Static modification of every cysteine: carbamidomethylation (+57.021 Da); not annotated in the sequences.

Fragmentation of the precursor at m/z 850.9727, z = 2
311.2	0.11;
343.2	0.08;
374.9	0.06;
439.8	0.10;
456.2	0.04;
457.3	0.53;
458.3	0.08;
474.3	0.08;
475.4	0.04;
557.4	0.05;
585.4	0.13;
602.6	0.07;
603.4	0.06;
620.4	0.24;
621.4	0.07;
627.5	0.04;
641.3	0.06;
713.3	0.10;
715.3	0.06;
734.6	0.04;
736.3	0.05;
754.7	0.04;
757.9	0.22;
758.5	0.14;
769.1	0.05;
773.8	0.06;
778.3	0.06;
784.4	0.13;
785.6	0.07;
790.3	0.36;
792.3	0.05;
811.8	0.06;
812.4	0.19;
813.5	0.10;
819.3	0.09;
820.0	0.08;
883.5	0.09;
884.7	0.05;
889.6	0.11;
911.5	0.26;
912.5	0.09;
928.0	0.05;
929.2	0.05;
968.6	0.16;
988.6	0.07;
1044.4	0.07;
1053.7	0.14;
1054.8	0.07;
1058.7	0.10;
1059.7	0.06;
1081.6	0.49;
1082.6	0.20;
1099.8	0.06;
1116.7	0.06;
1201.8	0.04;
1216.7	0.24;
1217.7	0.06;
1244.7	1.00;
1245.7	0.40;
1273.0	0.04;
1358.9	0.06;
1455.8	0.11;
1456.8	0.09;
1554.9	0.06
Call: ADRIEQVVGLYPNVK 0.99
Elemental formula: C76H125N21O23
Calculated mass: 1699.9257 Da
Precursor error: +3.0 ppm
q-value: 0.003
What each peak is:
343.2 → b3 or y3-17
456.2 → b4
457.3 → y4
458.3 → y4 13C
557.4 → a5
585.4 → b5
620.4 → y5
621.4 → y5 13C
713.3 → b6
757.9 → y13^2
784.4 → a7
790.3 → y7
812.4 → b7
813.5 → b7 13C
883.5 → a8
889.6 → y8
911.5 → b8
912.5 → b8 13C
968.6 → b9
988.6 → y9
1081.6 → b10
1082.6 → b10 13C
1099.8 → y10-17
1116.7 → y10
1216.7 → a11
1244.7 → b11
1245.7 → y11
1358.9 → y12
1455.8 → b13
1456.8 → b13 13C
1554.9 → b14

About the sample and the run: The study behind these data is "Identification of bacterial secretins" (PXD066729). Sample conditions: organism: Myxococcus xanthus; strain: DK1622; material: cell envelope. enzyme=trypsin. MS instrument: LTQ Orbitrap Elite | fragmentation: CID. Low-resolution MS/MS; allow 0.5 m/z on fragment masses.